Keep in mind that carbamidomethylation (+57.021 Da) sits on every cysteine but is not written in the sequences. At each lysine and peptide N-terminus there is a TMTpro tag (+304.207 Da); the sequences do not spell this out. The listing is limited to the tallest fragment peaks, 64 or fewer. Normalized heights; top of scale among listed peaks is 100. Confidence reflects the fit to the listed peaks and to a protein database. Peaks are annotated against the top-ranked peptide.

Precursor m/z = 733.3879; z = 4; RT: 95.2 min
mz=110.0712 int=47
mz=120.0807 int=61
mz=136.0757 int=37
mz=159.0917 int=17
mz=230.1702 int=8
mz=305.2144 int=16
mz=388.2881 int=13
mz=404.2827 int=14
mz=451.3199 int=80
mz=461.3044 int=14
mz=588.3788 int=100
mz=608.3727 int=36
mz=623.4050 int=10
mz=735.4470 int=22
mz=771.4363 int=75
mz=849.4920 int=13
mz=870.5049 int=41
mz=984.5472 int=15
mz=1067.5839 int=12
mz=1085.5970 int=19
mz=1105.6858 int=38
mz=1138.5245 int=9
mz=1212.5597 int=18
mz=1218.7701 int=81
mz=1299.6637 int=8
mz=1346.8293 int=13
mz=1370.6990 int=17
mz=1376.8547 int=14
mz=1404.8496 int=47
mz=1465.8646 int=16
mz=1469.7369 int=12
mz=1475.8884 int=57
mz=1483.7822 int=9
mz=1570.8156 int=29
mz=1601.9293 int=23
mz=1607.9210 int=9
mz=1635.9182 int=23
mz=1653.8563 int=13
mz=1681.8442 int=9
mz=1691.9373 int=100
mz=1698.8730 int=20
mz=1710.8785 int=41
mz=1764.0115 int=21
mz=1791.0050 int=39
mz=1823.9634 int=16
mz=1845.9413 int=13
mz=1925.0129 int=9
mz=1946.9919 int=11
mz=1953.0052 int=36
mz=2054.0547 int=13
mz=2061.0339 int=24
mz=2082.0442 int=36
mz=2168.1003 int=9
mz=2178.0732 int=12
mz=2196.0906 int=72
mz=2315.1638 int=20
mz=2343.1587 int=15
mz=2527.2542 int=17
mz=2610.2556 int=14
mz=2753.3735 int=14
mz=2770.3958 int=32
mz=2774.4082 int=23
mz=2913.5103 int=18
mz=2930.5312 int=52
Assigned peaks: nothing assigned
Leading candidate: no reliable match
Measured neutral mass: 2929.522 Da

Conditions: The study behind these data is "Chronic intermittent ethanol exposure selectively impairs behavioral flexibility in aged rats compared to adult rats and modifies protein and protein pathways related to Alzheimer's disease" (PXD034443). Species: Rattus norvegicus. Experimental condition: material: hippocampus; time: aged (70 weeks old at start); tmt mix: ethanol gavage and water gavage rats; fraction: 15. Protease: trypsin. Instrument: Q Exactive HF.